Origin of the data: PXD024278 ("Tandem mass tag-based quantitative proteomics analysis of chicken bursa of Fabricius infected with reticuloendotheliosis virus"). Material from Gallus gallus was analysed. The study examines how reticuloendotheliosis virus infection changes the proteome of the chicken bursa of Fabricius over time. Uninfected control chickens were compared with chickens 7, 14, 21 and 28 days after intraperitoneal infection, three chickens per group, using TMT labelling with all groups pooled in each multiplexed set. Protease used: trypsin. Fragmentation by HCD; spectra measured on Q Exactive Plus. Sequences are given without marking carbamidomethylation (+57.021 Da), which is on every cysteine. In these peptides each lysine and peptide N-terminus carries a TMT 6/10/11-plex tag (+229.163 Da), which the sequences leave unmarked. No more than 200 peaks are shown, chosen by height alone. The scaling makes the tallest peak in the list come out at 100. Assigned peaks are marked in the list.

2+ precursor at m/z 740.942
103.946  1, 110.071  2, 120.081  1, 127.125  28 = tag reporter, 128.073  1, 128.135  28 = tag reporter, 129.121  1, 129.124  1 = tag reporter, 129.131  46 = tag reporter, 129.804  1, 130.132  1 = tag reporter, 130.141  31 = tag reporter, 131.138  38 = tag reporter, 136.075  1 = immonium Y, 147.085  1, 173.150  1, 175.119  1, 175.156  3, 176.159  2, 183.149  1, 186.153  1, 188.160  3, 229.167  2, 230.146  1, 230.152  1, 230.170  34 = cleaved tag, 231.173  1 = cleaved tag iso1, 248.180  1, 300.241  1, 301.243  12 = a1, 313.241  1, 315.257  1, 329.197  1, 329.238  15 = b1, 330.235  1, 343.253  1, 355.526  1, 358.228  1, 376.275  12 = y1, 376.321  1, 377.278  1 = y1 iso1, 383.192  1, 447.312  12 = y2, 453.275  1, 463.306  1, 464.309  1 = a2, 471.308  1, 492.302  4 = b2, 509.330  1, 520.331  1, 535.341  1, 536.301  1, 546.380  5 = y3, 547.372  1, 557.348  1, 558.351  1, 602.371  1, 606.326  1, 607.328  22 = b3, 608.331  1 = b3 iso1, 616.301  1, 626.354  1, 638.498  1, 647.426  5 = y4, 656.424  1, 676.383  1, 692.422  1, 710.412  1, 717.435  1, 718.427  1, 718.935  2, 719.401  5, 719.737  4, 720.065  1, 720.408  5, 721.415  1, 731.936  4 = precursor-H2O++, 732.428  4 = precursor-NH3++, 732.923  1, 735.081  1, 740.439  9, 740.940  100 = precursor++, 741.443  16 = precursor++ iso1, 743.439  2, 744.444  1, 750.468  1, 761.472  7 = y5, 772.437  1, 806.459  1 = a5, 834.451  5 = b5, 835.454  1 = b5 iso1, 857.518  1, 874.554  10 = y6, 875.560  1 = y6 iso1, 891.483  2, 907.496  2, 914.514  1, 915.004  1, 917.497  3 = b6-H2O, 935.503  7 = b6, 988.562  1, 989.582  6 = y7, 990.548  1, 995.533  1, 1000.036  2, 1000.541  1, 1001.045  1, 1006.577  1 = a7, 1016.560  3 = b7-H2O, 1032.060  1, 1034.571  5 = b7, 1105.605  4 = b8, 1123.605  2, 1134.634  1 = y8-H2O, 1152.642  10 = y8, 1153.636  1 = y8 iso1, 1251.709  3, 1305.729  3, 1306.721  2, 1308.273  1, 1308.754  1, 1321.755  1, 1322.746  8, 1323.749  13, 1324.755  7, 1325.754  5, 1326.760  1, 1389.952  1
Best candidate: VYDLNTVAK
Est. probability: 0.99
Alternative assignments: none close
PTMs: only the fixed ones; Monoisotopic mass: 1479.8703 Da; Backbone bonds with an ion: 8 of 8; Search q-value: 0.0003; From protein: C11orf54 homolog (C11orf54, A0A8V0Y7M7); Order not shown by the fragments: none